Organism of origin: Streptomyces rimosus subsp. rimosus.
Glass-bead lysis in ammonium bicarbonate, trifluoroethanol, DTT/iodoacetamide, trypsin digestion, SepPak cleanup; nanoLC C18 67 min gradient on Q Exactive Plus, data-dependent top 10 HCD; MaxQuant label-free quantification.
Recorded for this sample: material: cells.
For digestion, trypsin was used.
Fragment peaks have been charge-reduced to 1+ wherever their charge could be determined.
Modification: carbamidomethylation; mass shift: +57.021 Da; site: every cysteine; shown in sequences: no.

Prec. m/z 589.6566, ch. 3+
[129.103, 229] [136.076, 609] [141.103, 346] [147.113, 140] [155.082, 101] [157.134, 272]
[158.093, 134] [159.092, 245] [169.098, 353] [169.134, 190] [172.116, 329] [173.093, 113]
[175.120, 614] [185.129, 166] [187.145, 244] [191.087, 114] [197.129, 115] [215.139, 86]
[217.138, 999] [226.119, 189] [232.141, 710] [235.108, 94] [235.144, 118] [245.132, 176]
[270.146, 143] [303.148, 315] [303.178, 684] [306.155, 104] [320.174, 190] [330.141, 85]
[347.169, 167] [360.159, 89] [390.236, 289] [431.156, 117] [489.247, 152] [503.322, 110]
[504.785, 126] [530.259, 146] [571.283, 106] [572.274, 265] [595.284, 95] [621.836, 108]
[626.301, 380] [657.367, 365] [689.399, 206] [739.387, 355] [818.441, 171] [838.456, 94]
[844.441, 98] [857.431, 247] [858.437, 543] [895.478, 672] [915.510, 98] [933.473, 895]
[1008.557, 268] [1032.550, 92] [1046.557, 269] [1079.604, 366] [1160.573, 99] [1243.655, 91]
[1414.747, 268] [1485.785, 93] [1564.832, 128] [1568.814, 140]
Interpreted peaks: 175.120 y1 +R, 303.178 y2 +Q, 489.247 y4 +AD, 626.301 y5 +H, 739.387 y6 +L, 838.456 y7 +V, 895.478 y8 +G, 1008.557 y9 +L, 504.785 y9^2, 1079.604 y10 +A, 621.836 y11^2 +Y, 1414.747 y13 +TA, 1485.785 y14 +A, 185.129 b2 +IA, 158.093 y1-17, 1564.832 y15-18, 818.441 y16-18^2, 157.134 a2, 270.146 int PAT, 136.076 immonium Y
Sequences that fit: {"IAPATAYALGVLHADQR": "99%"}
Modifications: none; Mass error: +0.3 ppm; Explained intensity: 36%; Cleavages seen: 13 of 16; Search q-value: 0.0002; Neutral mass: 1765.948 Da